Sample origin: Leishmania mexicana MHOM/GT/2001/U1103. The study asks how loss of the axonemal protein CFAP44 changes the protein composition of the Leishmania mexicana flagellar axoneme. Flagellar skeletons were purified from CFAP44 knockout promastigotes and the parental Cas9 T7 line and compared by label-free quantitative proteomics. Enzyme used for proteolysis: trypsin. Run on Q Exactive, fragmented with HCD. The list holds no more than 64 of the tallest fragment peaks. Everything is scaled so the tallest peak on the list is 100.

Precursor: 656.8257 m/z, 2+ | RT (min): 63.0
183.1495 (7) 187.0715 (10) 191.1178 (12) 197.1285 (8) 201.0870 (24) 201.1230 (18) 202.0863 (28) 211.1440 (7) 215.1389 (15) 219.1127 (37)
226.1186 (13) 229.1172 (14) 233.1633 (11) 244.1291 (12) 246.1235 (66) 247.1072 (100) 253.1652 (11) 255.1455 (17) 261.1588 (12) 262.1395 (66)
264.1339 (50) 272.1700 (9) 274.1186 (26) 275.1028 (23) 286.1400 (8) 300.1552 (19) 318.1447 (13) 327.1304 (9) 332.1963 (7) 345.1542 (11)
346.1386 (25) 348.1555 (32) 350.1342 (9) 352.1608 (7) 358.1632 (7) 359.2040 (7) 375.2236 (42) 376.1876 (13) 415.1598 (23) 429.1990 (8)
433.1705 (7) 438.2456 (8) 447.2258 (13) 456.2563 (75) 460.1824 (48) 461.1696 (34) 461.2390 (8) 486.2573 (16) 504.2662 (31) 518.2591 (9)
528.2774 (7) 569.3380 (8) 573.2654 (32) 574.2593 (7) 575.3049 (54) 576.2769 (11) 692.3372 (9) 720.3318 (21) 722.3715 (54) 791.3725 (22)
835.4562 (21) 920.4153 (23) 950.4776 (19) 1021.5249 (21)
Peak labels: y2 +DK 262.1395 | y3 +L 375.2236 | y4 +E 504.2662 | y5 +A 575.3049 | y6 +F 722.3715 | y7 +L 835.4562 | y8 +D 950.4776 | y9 +A 1021.5249 | y2-H2O 244.1291 | y4-H2O 486.2573 | b2-H2O 274.1186 | b2-NH3 275.1028 | b3-H2O 345.1542 | b3-NH3 346.1386 | b4-H2O 460.1824 | b4-NH3 461.1696 | b5-H2O 573.2654 | b6-H2O 720.3318 | b7-H2O 791.3725 | b8-H2O 920.4153 | a2 264.1339 | int. AD 187.0715 | int. FA-CO 191.1178 | int. AE 201.0870 | int. DL-CO 201.1230 | int. FA 219.1127 | int. DL 229.1172 | int. LF-CO 233.1633 | int. LF 261.1588 | int. ADL 300.1552 | int. LFA 332.1963 | int. FAE 348.1555 | int. YAD 350.1342 | int. ELD 358.1632 | int. DLF 376.1876 | int. AELD 429.1990 | int. ADLF 447.2258 | int. LFAE 461.2390
Plausible peptides:
- QYADLFAELDK | confident, 99%
Mods: none
Theoretical neutral mass: 1311.6347 Da
Bond coverage: 8 of 10
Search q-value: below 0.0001